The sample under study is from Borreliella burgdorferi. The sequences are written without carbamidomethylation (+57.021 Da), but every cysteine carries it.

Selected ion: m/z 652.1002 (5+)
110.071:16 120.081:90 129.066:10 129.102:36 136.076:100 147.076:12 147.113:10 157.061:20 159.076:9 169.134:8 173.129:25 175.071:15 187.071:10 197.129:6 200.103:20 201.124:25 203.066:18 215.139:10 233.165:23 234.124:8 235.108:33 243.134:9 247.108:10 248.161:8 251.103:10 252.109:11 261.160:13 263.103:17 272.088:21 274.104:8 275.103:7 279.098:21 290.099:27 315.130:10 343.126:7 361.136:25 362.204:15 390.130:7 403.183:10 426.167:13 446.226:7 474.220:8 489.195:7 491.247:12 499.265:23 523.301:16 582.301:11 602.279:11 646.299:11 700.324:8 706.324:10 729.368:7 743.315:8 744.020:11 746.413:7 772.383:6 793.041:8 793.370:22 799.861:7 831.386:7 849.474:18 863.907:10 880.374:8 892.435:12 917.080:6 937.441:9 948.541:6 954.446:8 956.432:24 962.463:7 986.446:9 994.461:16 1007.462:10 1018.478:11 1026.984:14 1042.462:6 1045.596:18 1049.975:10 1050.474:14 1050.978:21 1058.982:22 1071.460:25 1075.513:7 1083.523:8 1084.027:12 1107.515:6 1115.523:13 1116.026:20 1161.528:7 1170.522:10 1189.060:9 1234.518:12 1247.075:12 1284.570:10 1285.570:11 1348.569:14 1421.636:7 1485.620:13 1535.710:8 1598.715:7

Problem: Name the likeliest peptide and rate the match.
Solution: ISSDAQYDFLENFKLHNYDYFM[Oxidation]HNTK (prob. 99%)

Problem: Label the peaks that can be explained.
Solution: 110.071 (immonium H), 120.081 (immonium F), 129.102 (y1-H2O), 136.076 (immonium Y), 147.076 (internal SS-CO), 147.113 (y1), 157.061 (internal SS-H2O), 159.076 (internal DA-CO), 173.129 (a2), 175.071 (internal SS), 187.071 (internal DA), 200.103 (internal AQ), 201.124 (b2), 203.066 (internal SD), 215.139 (internal LE-CO), 233.165 (internal FL-CO), 235.108 (internal DF-CO), 243.134 (internal LE), 248.161 (y2), 251.103 (internal YD-CO), 252.109 (internal HN), 261.160 (internal FL), 263.103 (internal DF), 272.088 (internal SSD-H2O), 274.104 (internal SDA), 279.098 (internal YD), 290.099 (internal SSD), 315.130 (internal DAQ), 361.136 (internal SSDA), 362.204 (y3), 403.183 (b4), 426.167 (internal YDF), 446.226 (a5), 474.220 (b5), 499.265 (y4), 582.301 (y5-CH4SO), 602.279 (b6), 646.299 (y5), 706.324 (y16 3+), 729.368 (y6-CH4SO), 743.315 (y11 2+), 744.020 (y17 3+), 793.041 (y18 3+), 793.370 (y6), 799.861 (y12 2+), 831.386 (y19 3+), 863.907 (y13 2+), 880.374 (b8), 892.435 (y7-CH4SO), 937.441 (y14 2+), 956.432 (y7), 962.463 (y15-CH4SO 2+), 994.461 (y15 2+), 1007.462 (y8-CH4SO), 1026.984 (y16-CH4SO 2+), 1049.975 (y16-H2O 2+), 1050.474 (y16-NH3 2+), 1050.978 (y16-NH3 2+ isotope), 1058.982 (y16 2+), 1071.460 (y8), 1083.523 (y17-CH4SO 2+), 1084.027 (y17-CH4SO 2+ isotope), 1115.523 (y17 2+), 1116.026 (y17 2+ isotope), 1170.522 (y9-CH4SO), 1189.060 (y18 2+), 1234.518 (y9), 1284.570 (y10-CH4SO), 1285.570 (y10-CH4SO isotope), 1348.569 (y10), 1421.636 (y11-CH4SO), 1485.620 (y11), 1598.715 (y12)

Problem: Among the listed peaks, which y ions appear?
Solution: y1, y2, y3, y4, y5, y6, y7, y8, y9, y10, y11, y12, y13, y14, y15, y16, y17, y18 and y19.

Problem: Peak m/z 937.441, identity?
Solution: The identity of the m/z 937.441 peak is y14 2+: the last 14 residues (FKLHNYDYFMHNTK), charge 2+.

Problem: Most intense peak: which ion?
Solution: m/z 136.076 is labelled immonium Y, which refers to the immonium ion of tyrosine.

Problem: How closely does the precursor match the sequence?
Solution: Error in ppm: +1.2 (calculated m/z 652.0994).